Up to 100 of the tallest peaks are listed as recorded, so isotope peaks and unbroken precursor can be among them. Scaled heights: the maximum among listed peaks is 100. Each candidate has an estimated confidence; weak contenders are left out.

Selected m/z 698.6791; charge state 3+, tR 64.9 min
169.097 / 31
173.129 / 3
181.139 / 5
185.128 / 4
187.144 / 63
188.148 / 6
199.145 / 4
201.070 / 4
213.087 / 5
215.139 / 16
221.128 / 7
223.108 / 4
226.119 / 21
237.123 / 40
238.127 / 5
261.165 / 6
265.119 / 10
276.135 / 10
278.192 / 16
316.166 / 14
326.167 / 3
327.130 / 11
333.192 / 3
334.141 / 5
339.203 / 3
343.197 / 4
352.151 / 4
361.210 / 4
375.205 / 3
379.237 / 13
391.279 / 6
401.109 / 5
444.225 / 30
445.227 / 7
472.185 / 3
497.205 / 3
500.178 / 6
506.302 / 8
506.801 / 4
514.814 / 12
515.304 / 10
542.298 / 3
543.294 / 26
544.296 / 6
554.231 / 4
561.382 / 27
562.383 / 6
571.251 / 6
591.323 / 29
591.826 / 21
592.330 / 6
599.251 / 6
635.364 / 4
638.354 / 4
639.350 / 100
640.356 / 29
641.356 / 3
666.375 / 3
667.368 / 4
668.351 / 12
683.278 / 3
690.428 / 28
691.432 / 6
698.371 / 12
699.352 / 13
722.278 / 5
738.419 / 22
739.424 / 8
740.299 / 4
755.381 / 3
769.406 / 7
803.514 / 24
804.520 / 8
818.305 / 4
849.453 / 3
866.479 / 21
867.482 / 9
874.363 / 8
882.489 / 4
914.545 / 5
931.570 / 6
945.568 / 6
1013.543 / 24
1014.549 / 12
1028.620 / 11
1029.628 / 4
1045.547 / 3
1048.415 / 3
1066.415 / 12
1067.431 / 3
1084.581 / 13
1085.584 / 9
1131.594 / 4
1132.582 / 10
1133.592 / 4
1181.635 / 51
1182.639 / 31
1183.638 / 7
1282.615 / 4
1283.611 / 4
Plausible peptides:
* TFTM[Oxidation]EGGPGGDPQLEGLIPR[Label:13C(6)] [near certain]
Monoisotopic mass: 2093.0195 Da
Backbone bonds with an ion: 11 of 19
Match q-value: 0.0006
Interpreted peaks:
  690.43 y6
  561.38 y5
  803.51 y7
  278.19 y2
  1066.42 b11
  514.81 y9++
  1028.62 y9
  327.13 internal PGGD
  506.30 y9-NH3++
  804.52 y7 iso1
  221.13 a2
  931.57 y8
  261.17 y2-NH3
  391.28 y3
  562.38 y5 iso1
  691.43 y6 iso1
  722.28 b7-H2O
  914.55 y8-NH3
  181.14 y1
  638.35 internal PQLEGL
  506.80 y9-NH3++ iso1
  740.30 b7
  1029.63 y9 iso1
  1048.42 b11-H2O
  497.21 b4
  683.28 b6
  339.20 internal PQL

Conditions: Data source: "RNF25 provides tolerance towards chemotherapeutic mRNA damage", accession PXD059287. Organism: Homo sapiens. Experimental condition: strain: HAP1; material: cells; dose: 5 µM; time: 4 hours; extract: diGly (ubiquitin remnant) peptide enrichment. Enzymatic digestion was performed using trypsin. Instrument: Q Exactive Plus; fragmentation: HCD.